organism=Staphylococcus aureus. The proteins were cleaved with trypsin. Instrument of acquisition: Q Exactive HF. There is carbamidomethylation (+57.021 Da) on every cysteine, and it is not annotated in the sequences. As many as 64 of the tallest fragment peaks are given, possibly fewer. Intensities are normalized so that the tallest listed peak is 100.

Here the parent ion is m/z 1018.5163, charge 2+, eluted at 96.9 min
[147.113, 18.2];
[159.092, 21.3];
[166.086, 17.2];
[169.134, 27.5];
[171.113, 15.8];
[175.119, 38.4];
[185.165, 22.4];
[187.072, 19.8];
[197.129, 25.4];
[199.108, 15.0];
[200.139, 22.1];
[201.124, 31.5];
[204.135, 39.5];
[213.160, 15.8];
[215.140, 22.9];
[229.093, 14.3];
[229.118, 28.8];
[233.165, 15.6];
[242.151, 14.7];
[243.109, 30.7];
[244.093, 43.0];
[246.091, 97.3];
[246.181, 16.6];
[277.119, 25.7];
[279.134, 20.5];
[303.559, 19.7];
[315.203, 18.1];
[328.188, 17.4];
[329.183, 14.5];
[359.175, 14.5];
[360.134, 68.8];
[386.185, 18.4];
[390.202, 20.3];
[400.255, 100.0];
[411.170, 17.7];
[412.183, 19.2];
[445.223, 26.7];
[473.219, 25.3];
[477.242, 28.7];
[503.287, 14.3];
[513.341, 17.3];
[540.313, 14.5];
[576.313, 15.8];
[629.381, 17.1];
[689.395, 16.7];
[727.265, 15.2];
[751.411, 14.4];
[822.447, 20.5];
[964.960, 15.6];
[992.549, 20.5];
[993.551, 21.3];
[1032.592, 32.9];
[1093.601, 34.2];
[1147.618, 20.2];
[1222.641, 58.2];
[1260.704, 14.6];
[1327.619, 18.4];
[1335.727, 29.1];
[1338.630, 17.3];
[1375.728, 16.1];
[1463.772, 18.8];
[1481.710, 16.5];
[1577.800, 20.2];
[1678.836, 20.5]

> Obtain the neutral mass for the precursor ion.
2035.018 Da, from (m/z − 1.00728) × 2.

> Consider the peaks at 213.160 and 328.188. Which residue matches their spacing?
The separation is 115.028, consistent with aspartate (D) at residue mass 115.027.

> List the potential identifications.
{"LVDMNQIETGAIYIQATR": 0.90}

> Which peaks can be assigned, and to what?
175.119: y1+, 185.165: a2+, 213.160: b2+, 328.188: b3+, 751.411: y6+, 992.549: y9+, 993.551: y9+ isotope, 1093.601: y10+, 1222.641: y11+, 1335.727: y12+

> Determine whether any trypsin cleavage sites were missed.
Missed sites: 0.

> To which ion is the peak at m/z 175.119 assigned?
m/z 175.119, ion y1+, the last residue (R), charge 1+.

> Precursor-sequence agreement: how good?
The m/z should be 1018.5277 in theory, so the error is -11.2 ppm.

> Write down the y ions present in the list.
y1, y6, y9, y10, y11 and y12.